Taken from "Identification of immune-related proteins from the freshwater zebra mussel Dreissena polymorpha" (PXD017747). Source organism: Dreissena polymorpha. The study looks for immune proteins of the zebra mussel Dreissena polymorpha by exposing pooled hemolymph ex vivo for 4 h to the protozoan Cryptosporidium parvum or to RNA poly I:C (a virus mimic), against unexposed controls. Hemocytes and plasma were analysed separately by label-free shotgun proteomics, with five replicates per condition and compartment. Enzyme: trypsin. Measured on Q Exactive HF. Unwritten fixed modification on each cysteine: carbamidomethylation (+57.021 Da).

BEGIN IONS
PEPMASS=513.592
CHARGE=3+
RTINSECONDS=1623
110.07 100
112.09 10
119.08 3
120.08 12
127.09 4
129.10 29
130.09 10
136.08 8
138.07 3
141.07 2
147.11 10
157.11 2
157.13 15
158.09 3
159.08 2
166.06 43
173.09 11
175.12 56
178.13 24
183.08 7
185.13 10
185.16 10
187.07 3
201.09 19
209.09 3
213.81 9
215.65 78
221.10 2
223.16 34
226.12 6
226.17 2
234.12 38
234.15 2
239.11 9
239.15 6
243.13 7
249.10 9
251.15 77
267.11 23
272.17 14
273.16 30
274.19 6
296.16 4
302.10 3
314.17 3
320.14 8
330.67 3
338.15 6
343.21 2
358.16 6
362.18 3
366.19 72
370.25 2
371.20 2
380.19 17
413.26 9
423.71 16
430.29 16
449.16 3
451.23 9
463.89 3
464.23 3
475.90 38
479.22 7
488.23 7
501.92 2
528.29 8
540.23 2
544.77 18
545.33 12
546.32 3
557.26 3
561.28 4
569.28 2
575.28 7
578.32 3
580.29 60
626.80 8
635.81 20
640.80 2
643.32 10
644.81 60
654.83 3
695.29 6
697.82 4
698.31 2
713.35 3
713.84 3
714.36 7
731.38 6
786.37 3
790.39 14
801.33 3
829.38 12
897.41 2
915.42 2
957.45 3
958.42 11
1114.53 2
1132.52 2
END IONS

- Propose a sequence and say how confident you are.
  1. LHEALEDADDVRR: very high, 99%

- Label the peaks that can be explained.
  - 175.12: y1
- 430.29: y3
- 215.65: y3++
- 273.16: y4++
- 330.67: y5++
- 731.38: y6
- 366.19: y6++
- 423.71: y7++
- 488.23: y8++
- 544.77: y9++
- 580.29: y10++
- 644.81: y11++
- 713.35: y12++
- 475.90: y12+++
- 251.15: b2
- 380.19: b3
- 451.23: b4
- 226.12: b4++
- 157.11: y1-H2O
- 158.09: y1-NH3
- 413.26: y3-NH3
- 528.29: y4-NH3
- 643.32: y5-NH3
- 714.36: y6-NH3
- 829.38: y7-NH3
- 957.45: y8-H2O
- 958.42: y8-NH3
- 479.22: y8-H2O++
- 635.81: y11-H2O++
- 362.18: b3-H2O
- 223.16: a2
- 157.13: AL-CO internal
- 159.08: DA-CO internal
- 173.09: EA-CO internal
- 183.08: EA-H2O internal
- 185.13: AL internal
- 187.07: DA internal
- 201.09: EA internal
- 239.11: HE-CO internal
- 243.13: LE internal
- 249.10: HE-H2O internal
- 267.11: HE internal
- 296.16: EAL-H2O internal
- 302.10: DAD internal
- 314.17: EAL internal
- 320.14: HEA-H2O internal
- 338.15: HEA internal
- 358.16: LED internal
- 110.07: H immonium
- 112.09: R-NH3 immonium